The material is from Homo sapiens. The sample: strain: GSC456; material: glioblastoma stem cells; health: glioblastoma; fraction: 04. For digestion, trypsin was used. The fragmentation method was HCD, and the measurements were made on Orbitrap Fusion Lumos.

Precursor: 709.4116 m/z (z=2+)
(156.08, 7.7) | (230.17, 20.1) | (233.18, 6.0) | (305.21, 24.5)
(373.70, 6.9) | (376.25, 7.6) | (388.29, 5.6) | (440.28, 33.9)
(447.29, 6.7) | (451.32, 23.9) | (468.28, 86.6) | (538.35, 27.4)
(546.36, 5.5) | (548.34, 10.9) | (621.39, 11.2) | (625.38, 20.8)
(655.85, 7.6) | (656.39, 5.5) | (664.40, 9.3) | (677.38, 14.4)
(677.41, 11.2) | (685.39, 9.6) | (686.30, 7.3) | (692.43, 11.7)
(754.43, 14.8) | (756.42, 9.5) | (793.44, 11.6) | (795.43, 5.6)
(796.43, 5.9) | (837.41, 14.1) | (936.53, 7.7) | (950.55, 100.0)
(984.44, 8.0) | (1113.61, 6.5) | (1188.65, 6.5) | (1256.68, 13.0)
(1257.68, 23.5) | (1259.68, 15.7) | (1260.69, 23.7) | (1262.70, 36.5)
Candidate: [TMTpro]-YPVESSK[TMTpro]
Estimated probability: 0.99
Not ruled out: none found
Mods: a TMTpro tag on the N-terminus and a TMTpro tag on K7 | Elemental formula: C52[13C]14H106N10[15N]4O19 | Calculated mass: 1416.8110 Da | Cleavages seen: 5 of 6 | Source protein: Proteasome adapter and scaffold protein ECM29 (ECPAS, Q5VYK3) | Protein's organism: Homo sapiens | Neutral mass: 1416.809 Da | Residues the ladder does not order: P2-V3
Explained peaks: 451.32 (y1), 538.35 (y2), 625.38 (y3), 754.43 (y4), 950.55 (y6), 468.28 (b1), 664.40 (b3), 793.44 (b4), 440.28 (a1), 305.21 (whole tag)
Another precursor seems to contribute: [TMTpro]-AATEC[Carbamidomethyl]M[Oxidation]C[Carbamidomethyl]NLAM[Oxidation]SK[TMTpro], charge 3, m/z 709.68; its peaks: 447.29 (b2), 548.34 (b3), 677.38 (b4), 685.39 (y3), 756.42 (y4), 837.41 (b5), 984.44 (b6)